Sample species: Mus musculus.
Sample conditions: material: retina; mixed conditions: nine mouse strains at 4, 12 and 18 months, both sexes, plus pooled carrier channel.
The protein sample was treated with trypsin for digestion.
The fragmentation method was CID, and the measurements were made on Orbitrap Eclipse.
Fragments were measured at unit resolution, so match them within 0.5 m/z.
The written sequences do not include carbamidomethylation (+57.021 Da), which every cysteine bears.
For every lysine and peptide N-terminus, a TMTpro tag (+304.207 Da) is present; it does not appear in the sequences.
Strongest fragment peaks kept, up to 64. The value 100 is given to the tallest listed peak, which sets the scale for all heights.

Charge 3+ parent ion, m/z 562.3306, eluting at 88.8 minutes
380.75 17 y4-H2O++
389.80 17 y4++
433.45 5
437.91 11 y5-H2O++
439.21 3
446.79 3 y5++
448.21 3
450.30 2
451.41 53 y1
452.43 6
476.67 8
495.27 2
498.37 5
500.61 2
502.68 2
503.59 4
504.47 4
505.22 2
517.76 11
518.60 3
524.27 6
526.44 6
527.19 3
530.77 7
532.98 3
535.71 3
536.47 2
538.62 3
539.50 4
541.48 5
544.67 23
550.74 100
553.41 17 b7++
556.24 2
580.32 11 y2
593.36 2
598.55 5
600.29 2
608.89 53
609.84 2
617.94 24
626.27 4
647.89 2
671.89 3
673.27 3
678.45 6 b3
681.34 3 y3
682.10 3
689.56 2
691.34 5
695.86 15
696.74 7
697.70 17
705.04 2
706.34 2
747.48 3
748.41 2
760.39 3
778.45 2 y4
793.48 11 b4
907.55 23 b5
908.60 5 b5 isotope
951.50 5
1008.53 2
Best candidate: FLIDNPTEK
Certainty: 0.99
Formula: C65[13C]14H127N13[15N]4O22
Bond coverage: 6 of 8
From protein: Cleavage and polyadenylation specificity factor subunit 2 (Cpsf2, O35218)
Position in protein: 367-375
Taxon: Mus musculus
Measured neutral mass: 1683.970 Da
Order not shown by the fragments: F1-I3